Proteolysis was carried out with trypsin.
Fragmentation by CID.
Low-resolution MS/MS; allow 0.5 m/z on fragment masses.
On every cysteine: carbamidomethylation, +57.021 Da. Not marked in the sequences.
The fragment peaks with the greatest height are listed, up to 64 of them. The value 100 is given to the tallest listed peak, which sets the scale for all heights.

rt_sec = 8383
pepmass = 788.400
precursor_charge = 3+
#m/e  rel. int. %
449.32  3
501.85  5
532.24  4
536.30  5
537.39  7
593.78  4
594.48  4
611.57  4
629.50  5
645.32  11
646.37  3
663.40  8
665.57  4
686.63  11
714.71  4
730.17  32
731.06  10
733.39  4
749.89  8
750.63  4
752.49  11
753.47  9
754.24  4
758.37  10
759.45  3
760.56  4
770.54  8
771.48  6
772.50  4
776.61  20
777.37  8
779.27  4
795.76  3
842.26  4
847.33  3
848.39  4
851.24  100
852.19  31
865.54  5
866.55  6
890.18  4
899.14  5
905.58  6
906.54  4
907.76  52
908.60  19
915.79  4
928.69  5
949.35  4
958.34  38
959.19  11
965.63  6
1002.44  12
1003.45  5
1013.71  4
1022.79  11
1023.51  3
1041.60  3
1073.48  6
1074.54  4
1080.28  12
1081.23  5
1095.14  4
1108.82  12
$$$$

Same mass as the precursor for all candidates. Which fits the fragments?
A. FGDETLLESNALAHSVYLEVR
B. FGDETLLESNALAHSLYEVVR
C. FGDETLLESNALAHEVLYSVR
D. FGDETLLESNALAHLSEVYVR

Choose D, FGDETLLESNALAHLSEVYVR. Matched b and y ions stand at 21 for A, 22 for B, 21 for C and 24 for D.

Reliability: 0.99
Matched peaks: b4 (449.32), b5-H2O (532.24), y4 (536.30), y11++ (629.50), b6-H2O (645.32), b6-H2O isotope (646.37), b6 (663.40), y5 (665.57), y12++ (686.63), y13++ (730.17), b14++ (749.89), y6 (752.49), b7-H2O (758.37), b7-H2O isotope (759.45), b7 (776.61), y15++ (851.24), y7 (865.54), y16++ (907.76), y17++ (958.34), y8 (1002.44), y8 isotope (1003.45), y18++ (1022.79), y19++ (1080.28), b20++ (1095.14), y20++ (1108.82)